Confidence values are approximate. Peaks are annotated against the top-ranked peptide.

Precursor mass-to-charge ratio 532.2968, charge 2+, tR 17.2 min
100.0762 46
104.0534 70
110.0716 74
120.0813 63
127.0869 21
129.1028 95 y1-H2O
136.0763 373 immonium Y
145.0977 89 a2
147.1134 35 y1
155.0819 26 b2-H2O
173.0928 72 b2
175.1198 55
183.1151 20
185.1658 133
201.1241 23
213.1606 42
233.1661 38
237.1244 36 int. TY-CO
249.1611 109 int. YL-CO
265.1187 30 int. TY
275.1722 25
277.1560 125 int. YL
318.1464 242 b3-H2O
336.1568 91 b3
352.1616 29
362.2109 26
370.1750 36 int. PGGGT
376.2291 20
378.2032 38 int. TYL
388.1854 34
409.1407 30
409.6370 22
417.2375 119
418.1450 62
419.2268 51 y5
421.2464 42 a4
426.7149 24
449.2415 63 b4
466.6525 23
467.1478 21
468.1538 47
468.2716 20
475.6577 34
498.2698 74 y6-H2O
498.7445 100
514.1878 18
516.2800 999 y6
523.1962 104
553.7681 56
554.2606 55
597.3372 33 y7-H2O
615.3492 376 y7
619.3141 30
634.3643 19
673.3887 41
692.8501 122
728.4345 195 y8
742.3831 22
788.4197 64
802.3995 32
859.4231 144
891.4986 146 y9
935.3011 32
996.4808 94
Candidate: ATYLVPGGGTK
Certainty: 99%
Formula: C48H78N12O15 | Error: +7.6 ppm | Share of listed intensity explained: 62% | Bonds covered: 6 of 10 | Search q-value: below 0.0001 | Source protein: Glu/Leu/Phe/Val dehydrogenase family protein (DVU_0964, Q72DG5) | Location: 91-101 | Species: Nitratidesulfovibrio vulgaris | Measured neutral mass: 1062.579 Da | Residues whose order the peaks leave open: A1-T2, G7-T10
Looks chimeric with: LVFIQHGGNYGHVR [z=3] - 175.1198 = y1, 213.1606 = b2, 468.2716 = y4, 802.3995 = y7, 859.4231 = y8, 996.4808 = y9

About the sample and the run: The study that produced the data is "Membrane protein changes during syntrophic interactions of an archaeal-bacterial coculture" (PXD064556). The study's record names Nitratidesulfovibrio vulgaris str. Hildenborough and Methanococcus maripaludis S2. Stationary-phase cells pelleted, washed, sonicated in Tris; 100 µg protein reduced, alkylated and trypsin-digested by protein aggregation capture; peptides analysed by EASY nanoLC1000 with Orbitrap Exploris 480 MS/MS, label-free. Sample details: material: whole cells; medium: CCMA medium, anaerobic, 37 °C; time: stationary phase. enzyme=trypsin. Instrument and fragmentation method: Orbitrap Exploris 480, HCD.